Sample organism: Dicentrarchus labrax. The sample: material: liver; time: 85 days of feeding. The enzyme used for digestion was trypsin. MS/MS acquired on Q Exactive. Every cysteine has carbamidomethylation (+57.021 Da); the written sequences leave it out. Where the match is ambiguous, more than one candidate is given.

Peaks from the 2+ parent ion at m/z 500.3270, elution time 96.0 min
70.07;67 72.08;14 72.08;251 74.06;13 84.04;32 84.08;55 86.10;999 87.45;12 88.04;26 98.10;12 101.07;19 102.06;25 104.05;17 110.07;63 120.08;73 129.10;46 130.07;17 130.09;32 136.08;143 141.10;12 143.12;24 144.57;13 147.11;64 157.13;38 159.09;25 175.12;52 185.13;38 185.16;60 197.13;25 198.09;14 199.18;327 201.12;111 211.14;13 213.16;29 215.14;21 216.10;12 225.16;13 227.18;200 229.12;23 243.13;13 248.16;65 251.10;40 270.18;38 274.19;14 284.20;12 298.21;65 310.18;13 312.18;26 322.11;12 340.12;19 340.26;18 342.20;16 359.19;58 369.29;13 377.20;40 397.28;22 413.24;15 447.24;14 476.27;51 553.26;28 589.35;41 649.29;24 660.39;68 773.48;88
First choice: LLLALVETK
Match confidence: 0.99
Mods: none | Elemental formula: C47H86N10O13 | Calculated mass: 998.6376 Da | Precursor mass error: +1.9 ppm | Explained intensity: 76% | Bond coverage: 7 of 8 | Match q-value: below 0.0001 | Precursor neutral mass: 998.639 Da
Identified fragments:
86.10	immonium L/I
199.18	a2+
72.08	immonium V
227.18	b2+
201.12	int. VE-CO
773.48	y7+
660.39	y6+
298.21	int. LLA
248.16	y2+
147.11	y1+
185.16	int. LV-CO
359.19	y3-H2O+
84.08	immonium K-NH3
476.27	y4+
129.10	y1-H2O+
589.35	y5+
377.20	y3+
157.13	int. LA-CO
185.13	int. LA
84.04	immonium E-H2O
130.09	y1-NH3+
213.16	int. LV
102.06	immonium E
229.12	int. VE
397.28	int. LALV
340.26	b3+
342.20	int. LVE
413.24	int. ALVE
74.06	immonium T
284.20	int. ALV